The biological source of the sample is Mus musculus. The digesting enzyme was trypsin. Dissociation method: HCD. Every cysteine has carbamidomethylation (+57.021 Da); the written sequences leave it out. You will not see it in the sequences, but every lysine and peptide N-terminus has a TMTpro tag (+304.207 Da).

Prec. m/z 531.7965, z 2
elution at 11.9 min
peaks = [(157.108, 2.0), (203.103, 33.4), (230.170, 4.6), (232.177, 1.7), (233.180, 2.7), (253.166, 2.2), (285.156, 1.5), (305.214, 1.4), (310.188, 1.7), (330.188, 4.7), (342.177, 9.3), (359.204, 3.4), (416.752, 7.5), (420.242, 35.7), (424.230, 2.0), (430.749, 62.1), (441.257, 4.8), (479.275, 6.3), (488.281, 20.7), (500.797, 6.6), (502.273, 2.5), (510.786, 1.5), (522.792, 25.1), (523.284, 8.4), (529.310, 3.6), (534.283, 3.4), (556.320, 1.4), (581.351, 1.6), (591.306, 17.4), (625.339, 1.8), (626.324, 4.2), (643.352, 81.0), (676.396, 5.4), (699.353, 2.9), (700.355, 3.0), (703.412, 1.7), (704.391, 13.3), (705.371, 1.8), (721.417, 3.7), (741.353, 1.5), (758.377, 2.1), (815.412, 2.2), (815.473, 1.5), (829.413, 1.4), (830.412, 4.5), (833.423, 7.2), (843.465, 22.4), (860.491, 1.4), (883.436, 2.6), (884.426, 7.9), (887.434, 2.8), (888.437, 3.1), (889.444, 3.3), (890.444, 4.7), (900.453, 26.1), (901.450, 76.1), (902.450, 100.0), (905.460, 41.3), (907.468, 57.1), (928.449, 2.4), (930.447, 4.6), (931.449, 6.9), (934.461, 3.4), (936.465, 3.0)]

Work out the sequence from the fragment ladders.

For the precursor at m/z 531.7965 in charge state 2+, the neutral mass is 1061.578 Da.

y ladder, starting at 19.018 for water plus a proton, read from the C-terminus:
y2 203.103: +184.085 = possibly P + S (order not shown)
y3 359.204: +156.101 = R
y5 529.310: +170.106 = possibly A + V, or G + L/I (order not shown)
y6 643.352: +114.042 = N
Final y -> MH+: 419.23 = D with the terminal +304.21

b ions: N-terminus first, starting mass one proton (1.007):
b1 420.242: +419.235 = D with the terminal +304.21
b2 534.283: +114.041 = N
b3 591.306: +57.023 = G
b4 704.391: +113.085 = L/I
b5 860.491: +156.100 = R
Final b -> MH+ less water: 184.08 = possibly P + S (order not shown)

That gives DNGLR[184.085 Da]; these steps do not settle the rest. L = Leu or Ile.

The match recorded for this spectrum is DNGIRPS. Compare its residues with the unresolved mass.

PS accounts for the 184.085 gap (calc. 184.085).
The whole peptide comes to 1061.579 Da, against 1061.578 measured.

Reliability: almost certain
Fragment matches: y2+ at 203.10; y3+ at 359.20; y5+ at 529.31; y6+ at 643.35; b1+ at 420.24; b2+ at 534.28; b3+ at 591.31; b4+ at 704.39; b5+ at 860.49; b5++ at 430.75; b6++ at 479.28; y3-NH3+ at 342.18; y6-H2O+ at 625.34; y6-NH3+ at 626.32; b5-NH3+ at 843.47; a4+ at 676.40; precursor-H2O++ at 522.79; precursor-NH3++ at 523.28; internal-NGI at 285.16; internal-NGIR at 441.26; intact tag at 305.21